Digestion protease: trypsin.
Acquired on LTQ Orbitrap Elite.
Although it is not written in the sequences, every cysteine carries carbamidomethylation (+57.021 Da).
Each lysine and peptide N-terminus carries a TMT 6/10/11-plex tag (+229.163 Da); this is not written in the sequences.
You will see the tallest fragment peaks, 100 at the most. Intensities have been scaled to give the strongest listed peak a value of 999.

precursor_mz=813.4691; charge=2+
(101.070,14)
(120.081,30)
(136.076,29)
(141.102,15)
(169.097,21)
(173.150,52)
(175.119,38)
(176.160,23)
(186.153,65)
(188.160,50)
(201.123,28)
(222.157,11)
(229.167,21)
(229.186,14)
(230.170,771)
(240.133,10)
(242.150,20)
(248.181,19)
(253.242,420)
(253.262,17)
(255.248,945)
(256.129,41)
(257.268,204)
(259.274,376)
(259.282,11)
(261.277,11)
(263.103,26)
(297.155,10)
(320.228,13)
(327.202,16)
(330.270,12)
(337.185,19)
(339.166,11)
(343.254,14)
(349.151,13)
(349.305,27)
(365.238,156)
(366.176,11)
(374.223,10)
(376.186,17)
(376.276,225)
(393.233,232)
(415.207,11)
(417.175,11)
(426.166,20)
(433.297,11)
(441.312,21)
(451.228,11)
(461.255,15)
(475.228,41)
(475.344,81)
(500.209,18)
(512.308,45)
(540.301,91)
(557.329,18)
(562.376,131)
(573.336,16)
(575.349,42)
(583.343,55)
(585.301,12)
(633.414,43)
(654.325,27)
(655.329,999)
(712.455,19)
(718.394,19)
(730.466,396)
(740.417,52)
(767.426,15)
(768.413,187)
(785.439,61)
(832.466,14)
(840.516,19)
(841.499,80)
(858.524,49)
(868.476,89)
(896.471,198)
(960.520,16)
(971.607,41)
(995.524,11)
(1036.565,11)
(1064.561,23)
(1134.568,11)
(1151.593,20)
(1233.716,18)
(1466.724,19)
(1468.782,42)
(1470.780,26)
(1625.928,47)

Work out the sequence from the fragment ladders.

The neutral mass of the precursor (m/z 813.4691, 2+) is 1624.924 Da.

With water plus a proton (19.018) as the starting point, the y ladder from the C-terminus reads:
y1 376.276: +357.258 = K(+229.16)
y2 475.344: +99.068 = V
y3 562.376: +87.032 = S
y4 633.414: +71.038 = A
y5 730.466: +97.052 = P
y6 858.524: +128.058 = Q
y7 971.607: +113.083 = L/I
Whole peptide (MH+) minus the last y ion: 654.32 = a gap of unknown composition

The b ions, taken from the N-terminus, build up from a proton (1.007):
b1 393.233: +392.226 = Y with the terminal +229.16
b2 540.301: +147.068 = F
b3 655.329: +115.028 = D
b4 768.413: +113.084 = L/I
b5 896.471: +128.058 = Q
b7 1064.561: +168.090 = a mass that would fit A + P
b8 1151.593: +87.032 = S
From the last b ion to the whole peptide (MH+ - H2O): 456.33 = a mass that would fit K(+229.16) + V

The matched sequence, YFDIQPASVK, has a theoretical mass of 1624.923 Da. The masses do not tell L from I, so that choice is not read from the ladders.

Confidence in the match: 99%
Annotation:
376.276,y1
475.344,y2
562.376,y3
633.414,y4
730.466,y5
858.524,y6
971.607,y7
393.233,b1
540.301,b2
655.329,b3
768.413,b4
896.471,b5
1064.561,b7
1151.593,b8
712.455,y5-H2O
840.516,y6-H2O
841.499,y6-NH3
1134.568,b8-NH3
365.238,a1
512.308,a2
740.417,a4
868.476,a5
1036.565,a7
1625.928,precursor
141.102,int. PA-CO
169.097,int. PA
242.150,int. IQ
256.129,int. PAS
263.103,int. FD
297.155,int. QPA
376.186,int. FDI
101.070,imm(Q)
120.081,imm(F)
136.076,imm(Y)
230.170,cleaved tag